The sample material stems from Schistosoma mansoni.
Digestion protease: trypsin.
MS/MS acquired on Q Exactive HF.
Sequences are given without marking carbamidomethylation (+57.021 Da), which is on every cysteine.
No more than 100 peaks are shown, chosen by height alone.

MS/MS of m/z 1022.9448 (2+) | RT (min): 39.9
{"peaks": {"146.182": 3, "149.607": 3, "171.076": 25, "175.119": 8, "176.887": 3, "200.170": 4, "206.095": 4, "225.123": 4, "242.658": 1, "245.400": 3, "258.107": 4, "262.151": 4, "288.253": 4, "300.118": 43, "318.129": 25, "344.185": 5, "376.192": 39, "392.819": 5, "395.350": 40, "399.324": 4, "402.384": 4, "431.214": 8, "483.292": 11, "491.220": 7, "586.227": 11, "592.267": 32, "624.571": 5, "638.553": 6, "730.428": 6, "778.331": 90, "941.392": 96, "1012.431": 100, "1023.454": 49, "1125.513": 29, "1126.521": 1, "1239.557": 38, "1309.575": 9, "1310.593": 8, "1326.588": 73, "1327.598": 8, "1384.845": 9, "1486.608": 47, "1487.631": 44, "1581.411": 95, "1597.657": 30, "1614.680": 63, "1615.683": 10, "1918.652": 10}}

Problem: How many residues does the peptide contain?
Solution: Residues: 18.

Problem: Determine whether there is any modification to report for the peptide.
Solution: The answer is no.

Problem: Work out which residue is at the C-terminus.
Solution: R, arginine.

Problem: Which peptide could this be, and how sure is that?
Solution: STEIQCSNLAYGETDNSR
Assignment confidence: firm, 99%
Runners-up: none found

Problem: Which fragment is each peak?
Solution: 175.119 is y1, 262.151 is y2, 376.192 is y3, 491.220 is y4, 592.267 is y5, 778.331 is y7, 941.392 is y8, 1012.431 is y9, 1125.513 is y10, 1239.557 is y11, 1326.588 is y12, 1486.608 is y13, 1614.680 is y14, 318.129 is b3, 431.214 is b4, 1597.657 is y14-17, 171.076 is b2-18, 300.118 is b3-18, 1126.521 is y10 iso1, 1327.598 is y12 iso1, 1615.683 is y14 iso1

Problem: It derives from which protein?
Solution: MARVEL domain-containing protein (c5980_g1_i1, A0A146MJ29), residues 167 to 184; it is shared, with other genes numbering 1.

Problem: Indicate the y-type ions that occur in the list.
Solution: y1, y2, y3, y4, y5, y7, y8, y9, y10, y11, y12, y13 and y14.

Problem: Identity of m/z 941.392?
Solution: The ion at m/z 941.392 is y8, corresponding to the last 8 residues (YGETDNSR), charge 1+.